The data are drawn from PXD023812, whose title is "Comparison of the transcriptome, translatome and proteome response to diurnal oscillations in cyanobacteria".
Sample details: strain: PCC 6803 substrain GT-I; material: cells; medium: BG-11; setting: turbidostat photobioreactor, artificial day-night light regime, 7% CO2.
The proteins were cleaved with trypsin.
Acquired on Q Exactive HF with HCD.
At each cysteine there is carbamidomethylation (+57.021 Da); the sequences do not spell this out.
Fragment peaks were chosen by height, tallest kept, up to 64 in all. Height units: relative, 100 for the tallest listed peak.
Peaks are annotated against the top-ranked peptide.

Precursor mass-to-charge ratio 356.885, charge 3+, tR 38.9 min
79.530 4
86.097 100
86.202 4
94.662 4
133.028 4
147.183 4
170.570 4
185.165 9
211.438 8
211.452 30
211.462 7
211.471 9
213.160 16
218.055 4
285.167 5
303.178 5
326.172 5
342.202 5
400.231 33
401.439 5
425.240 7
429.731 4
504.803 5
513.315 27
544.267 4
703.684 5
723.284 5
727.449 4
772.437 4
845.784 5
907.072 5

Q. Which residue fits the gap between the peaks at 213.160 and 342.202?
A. For a gap of 129.042, the match is glutamate (E), with residue mass 129.043.

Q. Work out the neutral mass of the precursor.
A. 1067.633 Da [(m/z − 1.00728) × 3].

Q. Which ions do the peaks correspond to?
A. Imm-L/I (86.097) | a2 (185.165) | b2 (213.160) | int QR (285.167) | b3 (342.202) | y3 (400.231) | b4-H2O (425.240) | y4 (513.315) | y6 (727.449)

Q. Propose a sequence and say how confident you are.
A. VLETIIQRP, 0.99